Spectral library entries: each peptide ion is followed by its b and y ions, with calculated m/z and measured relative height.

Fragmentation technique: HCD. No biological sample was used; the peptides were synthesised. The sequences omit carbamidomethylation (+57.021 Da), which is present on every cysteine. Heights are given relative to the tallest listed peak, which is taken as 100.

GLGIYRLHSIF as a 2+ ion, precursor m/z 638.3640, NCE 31
166.09 7 y1
171.11 14 b2
228.13 18 b3
279.17 10 y2
341.22 4 b4
366.20 2 y3
455.77 36 b8^2
499.28 100 b9^2
503.26 6 y4
524.80 3 y8^2
553.31 10 y9^2
555.82 19 b10^2
609.85 2 y10^2
616.35 1 y5
660.38 9 b6
772.45 5 y6
773.47 11 b7
910.53 25 b8
935.51 28 y7
997.56 11 b9
1048.59 3 y8
1105.62 25 y9

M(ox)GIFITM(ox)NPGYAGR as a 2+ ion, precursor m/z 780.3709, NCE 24
175.12 2 y1
205.06 16 b2
232.14 13 y2
303.18 20 y3
318.15 92 b3
465.22 32 b4
491.72 3 y9^2
523.26 4 y5
548.27 5 y10^2
578.30 25 b5
620.32 47 y6
621.80 13 y11^2
678.34 6 y12^2
679.35 7 b6
734.36 28 y7
826.38 6 b7
881.39 25 y8
940.43 11 b8
982.44 100 y9
1094.50 2 b10
1095.53 44 y10
1242.59 83 y11
1257.56 4 b11
1328.60 4 b12
1355.68 2 y12

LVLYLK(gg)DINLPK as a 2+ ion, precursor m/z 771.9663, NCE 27
147.11 2 y1
213.16 57 b2
244.17 64 y2
326.24 32 b3
357.25 13 y3
471.29 18 y4
489.31 22 b4
527.82 16 y8^2
584.38 12 y5
602.39 9 b5
609.35 53 y9^2
665.89 100 y10^2
699.40 32 y6
844.53 10 b6
941.54 63 y7
959.56 6 b7
1054.63 63 y8
1072.64 6 b8
1186.68 6 b9
1217.69 62 y9
1299.77 32 b10
1330.77 33 y10

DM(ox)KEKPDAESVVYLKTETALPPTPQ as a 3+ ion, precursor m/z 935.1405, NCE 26
147.08 10 y1
244.13 70 y2
442.23 3 y4
520.21 4 b4
539.28 100 y5
623.78 2 b11^2
648.30 5 b5
652.37 6 y6
754.85 3 b13^2
811.39 2 b14^2
925.96 8 b16^2
990.49 2 b17^2
1076.53 11 b19^2
1133.07 68 b20^2
1181.60 4 b21^2
1280.65 16 b23^2
1345.63 2 b12